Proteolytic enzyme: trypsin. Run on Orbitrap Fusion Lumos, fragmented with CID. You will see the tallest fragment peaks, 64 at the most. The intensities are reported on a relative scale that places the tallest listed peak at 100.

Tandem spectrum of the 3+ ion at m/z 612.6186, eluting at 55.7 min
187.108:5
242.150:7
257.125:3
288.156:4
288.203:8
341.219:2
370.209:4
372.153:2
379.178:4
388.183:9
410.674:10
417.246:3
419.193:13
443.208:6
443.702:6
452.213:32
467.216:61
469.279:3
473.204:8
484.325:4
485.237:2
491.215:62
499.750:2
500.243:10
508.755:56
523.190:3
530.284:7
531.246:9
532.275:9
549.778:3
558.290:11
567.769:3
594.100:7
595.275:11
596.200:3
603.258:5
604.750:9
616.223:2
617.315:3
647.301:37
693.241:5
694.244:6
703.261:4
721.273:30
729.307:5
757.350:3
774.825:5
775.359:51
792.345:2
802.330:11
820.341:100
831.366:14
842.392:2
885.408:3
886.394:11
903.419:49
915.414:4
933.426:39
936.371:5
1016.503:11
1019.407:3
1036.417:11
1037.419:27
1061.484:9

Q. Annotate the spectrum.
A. 242.150: internal IQ, 257.125: internal QQ, 288.203: y2, 341.219: internal VIQ, 370.209: internal IQQ, 372.153: internal QQD, 379.178: y6-H2O++, 388.183: y6++, 417.246: y3, 443.208: y7-H2O++, 443.702: y7-NH3++, 452.213: y7++, 469.279: internal VIQQ, 485.237: internal IQQD, 499.750: y8-H2O++, 500.243: y8-NH3++, 508.755: y8++, 532.275: y4, 549.778: y9-NH3++, 558.290: y9++, 647.301: y5, 703.261: b6-H2O, 721.273: b6, 757.350: y6-H2O, 775.359: y6, 792.345: a7, 802.330: b7-H2O, 820.341: b7, 885.408: y7-H2O, 886.394: y7-NH3, 903.419: y7, 915.414: b8-H2O, 933.426: b8, 1016.503: y8, 1061.484: b9

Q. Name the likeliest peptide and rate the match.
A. TM[Oxidation]DEDIVIQQDDEIR
Match probability: 99%

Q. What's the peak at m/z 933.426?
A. The peak at m/z 933.426 is the ion b8, which here means the first 8 residues (TMDEDIVI), charge 1+.

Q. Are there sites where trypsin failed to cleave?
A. No, none.